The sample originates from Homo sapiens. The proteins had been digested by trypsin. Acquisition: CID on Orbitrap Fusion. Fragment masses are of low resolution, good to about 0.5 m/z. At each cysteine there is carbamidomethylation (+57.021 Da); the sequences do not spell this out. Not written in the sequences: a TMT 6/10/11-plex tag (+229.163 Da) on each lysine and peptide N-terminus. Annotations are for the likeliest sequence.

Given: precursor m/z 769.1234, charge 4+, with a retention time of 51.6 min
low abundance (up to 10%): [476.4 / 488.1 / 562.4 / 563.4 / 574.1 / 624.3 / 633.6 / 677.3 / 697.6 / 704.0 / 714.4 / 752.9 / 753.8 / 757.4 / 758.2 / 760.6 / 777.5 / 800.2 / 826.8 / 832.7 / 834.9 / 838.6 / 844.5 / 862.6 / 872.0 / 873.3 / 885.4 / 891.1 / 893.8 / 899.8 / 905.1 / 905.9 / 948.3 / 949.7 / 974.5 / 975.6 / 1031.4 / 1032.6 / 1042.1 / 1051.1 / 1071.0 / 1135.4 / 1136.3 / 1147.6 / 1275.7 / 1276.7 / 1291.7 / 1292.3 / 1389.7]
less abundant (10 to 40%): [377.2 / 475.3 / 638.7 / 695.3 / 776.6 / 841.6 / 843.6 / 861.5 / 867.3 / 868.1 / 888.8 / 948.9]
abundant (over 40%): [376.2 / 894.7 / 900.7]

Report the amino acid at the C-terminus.
Lysine (K)

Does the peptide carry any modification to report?
Negative.

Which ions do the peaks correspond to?
376.2: y1 +K | 475.3: y2 +V | 562.4: y3 +S | 677.3: y4 +D | 843.6: y12^2 | 714.4: b4 | 861.5: b5 +F | 974.5: b6 +L | 1275.7: b9 +GDE | 776.6: b11^2 +LY | 905.1: b13^2 +EQ | 948.9: b14^2 +S | 377.2: y1+i | 476.4: y2+i | 563.4: y3+i | 862.6: b5+i | 1276.7: b9+i

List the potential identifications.
SPWNFLGDELYEQSDEEQDSVK, confident, 99%

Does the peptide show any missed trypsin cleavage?
The peptide contains none.

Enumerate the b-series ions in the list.
b4, b5, b6, b9, b11, b13 and b14.

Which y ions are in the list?
y1, y2, y3, y4 and y12.